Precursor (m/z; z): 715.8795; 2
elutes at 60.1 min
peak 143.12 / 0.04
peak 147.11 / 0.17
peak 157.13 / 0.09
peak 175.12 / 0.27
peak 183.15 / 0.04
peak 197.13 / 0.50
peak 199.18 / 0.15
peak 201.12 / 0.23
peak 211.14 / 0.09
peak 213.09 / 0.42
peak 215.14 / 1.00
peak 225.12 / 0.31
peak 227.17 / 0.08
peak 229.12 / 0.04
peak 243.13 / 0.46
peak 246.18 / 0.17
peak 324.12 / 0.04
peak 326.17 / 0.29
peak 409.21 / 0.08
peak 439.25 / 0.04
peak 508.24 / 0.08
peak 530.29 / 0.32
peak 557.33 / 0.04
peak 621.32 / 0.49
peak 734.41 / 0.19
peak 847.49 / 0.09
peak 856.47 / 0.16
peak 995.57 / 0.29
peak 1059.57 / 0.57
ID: ELEPDLIIM(ox)DVK - 0.99
Modifications: oxidation on M9
Chemical formula: C63H107N13O22S
Monoisotopic mass: 1429.7374 Da
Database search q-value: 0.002
Measured neutral mass: 1429.744 Da
Stretches of unproven order: E1-L2, P4-D5, M9-D10
Fragment ions: 147.11 = y(1) +K, 246.18 = y(2) +V, 508.24 = y(4) +M(ox)D, 621.32 = y(5) +I, 734.41 = y(6) +I, 847.49 = y(7) +L, 1059.57 = y(9) +PD, 530.29 = y(9)++, 243.13 = b(2) +EL, 557.33 = y(5)-CH4SO, 995.57 = y(9)-CH4SO, 225.12 = b(2)-H2O, 215.14 = a(2), 199.18 = int(LI-CO), 201.12 = int(DL-CO), 213.09 = int(PD), 227.17 = int(LI), 229.12 = int(DL), 326.17 = int(PDL), 439.25 = int(PDLI)

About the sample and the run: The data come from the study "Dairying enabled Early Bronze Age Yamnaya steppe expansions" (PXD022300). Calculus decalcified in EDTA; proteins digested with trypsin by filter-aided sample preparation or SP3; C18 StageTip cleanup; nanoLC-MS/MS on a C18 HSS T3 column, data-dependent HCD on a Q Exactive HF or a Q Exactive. Cleaved with trypsin. Instrument used: Q Exactive HF.